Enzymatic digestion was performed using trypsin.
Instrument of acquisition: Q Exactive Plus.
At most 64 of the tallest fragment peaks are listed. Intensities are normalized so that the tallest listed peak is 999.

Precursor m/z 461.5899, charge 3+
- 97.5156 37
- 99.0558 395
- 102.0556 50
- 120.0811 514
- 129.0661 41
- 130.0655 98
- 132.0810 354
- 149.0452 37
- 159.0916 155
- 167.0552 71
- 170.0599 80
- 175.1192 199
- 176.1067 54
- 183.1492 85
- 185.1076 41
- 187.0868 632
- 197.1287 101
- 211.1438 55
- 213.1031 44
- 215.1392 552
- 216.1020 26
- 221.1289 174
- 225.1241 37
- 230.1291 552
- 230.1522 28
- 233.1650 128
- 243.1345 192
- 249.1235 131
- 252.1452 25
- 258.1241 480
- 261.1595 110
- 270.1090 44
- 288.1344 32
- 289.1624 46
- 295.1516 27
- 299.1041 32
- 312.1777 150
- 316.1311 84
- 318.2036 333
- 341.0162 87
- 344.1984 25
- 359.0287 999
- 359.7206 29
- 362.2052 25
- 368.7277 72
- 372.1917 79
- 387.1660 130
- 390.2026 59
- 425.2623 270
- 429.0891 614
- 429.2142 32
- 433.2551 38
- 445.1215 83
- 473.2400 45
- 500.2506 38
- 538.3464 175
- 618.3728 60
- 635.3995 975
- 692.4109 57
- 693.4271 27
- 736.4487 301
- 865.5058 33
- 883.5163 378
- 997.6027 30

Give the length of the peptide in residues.
Residues: 11.

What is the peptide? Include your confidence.
AWEIFTPLLHR
P(correct): 99%
Competing matches: none found

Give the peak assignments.
- 102.0556: imm E
- 120.0811: imm F
- 159.0916: imm W
- 175.1192: y1
- 183.1492: internal PL-CO
- 211.1438: internal PL
- 215.1392: internal EI-CO
- 221.1289: internal FT-CO
- 225.1241: internal EI-H2O
- 230.1291: a2
- 233.1650: internal IF-CO
- 243.1345: internal EI
- 249.1235: internal FT
- 258.1241: b2
- 261.1595: internal IF
- 288.1344: internal WE-CO
- 295.1516: y2-NH3
- 312.1777: y2
- 316.1311: internal WE
- 318.2036: y5²⁺
- 344.1984: internal IFT-H2O
- 359.7206: y6-H2O²⁺
- 362.2052: internal IFT
- 368.7277: y6²⁺
- 372.1917: internal EIF-H2O
- 387.1660: b3
- 390.2026: internal EIF
- 425.2623: y3
- 429.2142: internal WEI
- 433.2551: y7-H2O²⁺
- 500.2506: b4
- 538.3464: y4
- 618.3728: y5-NH3
- 635.3995: y5
- 736.4487: y6
- 865.5058: y7-H2O
- 883.5163: y7

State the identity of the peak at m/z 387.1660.
m/z 387.1660 = b3; the first 3 residues (AWE), charge 1+.